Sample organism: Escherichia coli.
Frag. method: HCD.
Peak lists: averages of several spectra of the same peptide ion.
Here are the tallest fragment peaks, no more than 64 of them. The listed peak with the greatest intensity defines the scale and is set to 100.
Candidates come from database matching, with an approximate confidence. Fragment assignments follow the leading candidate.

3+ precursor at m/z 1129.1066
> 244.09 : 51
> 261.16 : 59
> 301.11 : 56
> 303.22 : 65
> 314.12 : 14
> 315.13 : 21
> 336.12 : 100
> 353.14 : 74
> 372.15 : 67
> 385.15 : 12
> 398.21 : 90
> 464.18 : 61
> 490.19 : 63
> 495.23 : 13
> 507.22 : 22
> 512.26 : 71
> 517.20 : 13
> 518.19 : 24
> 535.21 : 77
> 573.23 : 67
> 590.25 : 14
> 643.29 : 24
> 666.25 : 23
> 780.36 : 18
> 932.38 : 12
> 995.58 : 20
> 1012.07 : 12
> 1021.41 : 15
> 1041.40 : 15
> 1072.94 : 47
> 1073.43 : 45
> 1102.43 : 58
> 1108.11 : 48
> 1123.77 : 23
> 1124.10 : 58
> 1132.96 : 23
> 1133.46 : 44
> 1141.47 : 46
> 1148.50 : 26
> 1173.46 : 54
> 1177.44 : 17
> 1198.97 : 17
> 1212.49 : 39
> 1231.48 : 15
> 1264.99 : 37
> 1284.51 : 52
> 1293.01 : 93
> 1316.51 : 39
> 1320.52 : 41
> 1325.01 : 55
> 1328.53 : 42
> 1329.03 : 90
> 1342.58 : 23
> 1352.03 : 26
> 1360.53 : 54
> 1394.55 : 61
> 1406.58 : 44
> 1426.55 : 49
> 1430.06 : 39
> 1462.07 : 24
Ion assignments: 261.16 (y3), 398.21 (y4), 512.26 (y5), 643.29 (y6), 780.36 (y7), 1212.49 (y11), 1406.58 (y13), 1173.46 (y21 2+), 1325.01 (y24 2+), 1360.53 (y25 2+), 336.12 (b3), 464.18 (b4), 535.21 (b5), 666.25 (b6), 1177.44 (b11), 495.23 (y5-NH3), 1148.50 (y11-CH4SO), 1342.58 (y13-CH4SO), 1141.47 (y21-CH4SO 2+), 1293.01 (y24-CH4SO 2+), 1316.51 (y24-NH3 2+), 1328.53 (y25-CH4SO 2+), 1352.03 (y25-NH3 2+), 517.20 (b5-H2O), 518.19 (b5-NH3), 507.22 (a5), 301.11 (internal GDQ), 315.13 (internal DQA), 372.15 (internal GDQA), 1329.03 (y25-CH4SO 2+ isotope)
Best match: YGDQAMAGMDHSQMMGHMGHGNM(ox)NHMNHGGK
Match confidence: 95%
Also possible: -
Mods: oxidation on M23 | Formula: C133H201N47O44S7 | Explained intensity: 55% | Cleavages seen: 14 of 30 | Taxon: Escherichia coli | Order not fixed by the main ion series: Y1-D3, G8-D10, S12-M18, G19-H20, G21-N24, G29-K31